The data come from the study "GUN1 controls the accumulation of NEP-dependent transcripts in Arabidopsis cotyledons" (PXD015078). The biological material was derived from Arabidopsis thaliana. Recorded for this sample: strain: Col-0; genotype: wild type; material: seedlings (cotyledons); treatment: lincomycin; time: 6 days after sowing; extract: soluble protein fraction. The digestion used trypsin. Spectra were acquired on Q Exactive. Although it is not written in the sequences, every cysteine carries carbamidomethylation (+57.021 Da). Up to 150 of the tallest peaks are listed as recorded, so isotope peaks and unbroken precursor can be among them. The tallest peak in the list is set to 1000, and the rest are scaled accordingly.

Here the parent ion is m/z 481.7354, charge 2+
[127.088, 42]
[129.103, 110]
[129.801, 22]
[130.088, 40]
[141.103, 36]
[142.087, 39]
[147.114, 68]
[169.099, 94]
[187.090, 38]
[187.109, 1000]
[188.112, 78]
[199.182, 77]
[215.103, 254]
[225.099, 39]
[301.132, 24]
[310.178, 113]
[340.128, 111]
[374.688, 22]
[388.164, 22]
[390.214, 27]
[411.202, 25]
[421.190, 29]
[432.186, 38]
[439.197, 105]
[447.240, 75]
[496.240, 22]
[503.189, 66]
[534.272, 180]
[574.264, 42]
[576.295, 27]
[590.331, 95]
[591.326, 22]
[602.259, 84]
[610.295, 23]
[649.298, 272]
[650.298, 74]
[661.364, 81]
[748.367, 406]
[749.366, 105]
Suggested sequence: DVVDSHYK (confidence 99%)
Theoretical neutral mass: 961.4505 Da; Error: +6.0 ppm; Bond coverage: 6 of 7
Identified fragments: y1-H2O at 129.103 | y1-NH3 at 130.088 | y1 at 147.114 | a2 at 187.109 | a2 13C at 188.112 | b2 at 215.103 | int. SH at 225.099 | int. HY at 301.132 | y2 at 310.178 | int. DSH at 340.128 | y6^2+ at 374.688 | int. SHY at 388.164 | int. VDSH at 439.197 | y3 at 447.240 | int. DSHY at 503.189 | y4 at 534.272 | y5 at 649.298 | y5 13C at 650.298 | y6 at 748.367 | y6 13C at 749.366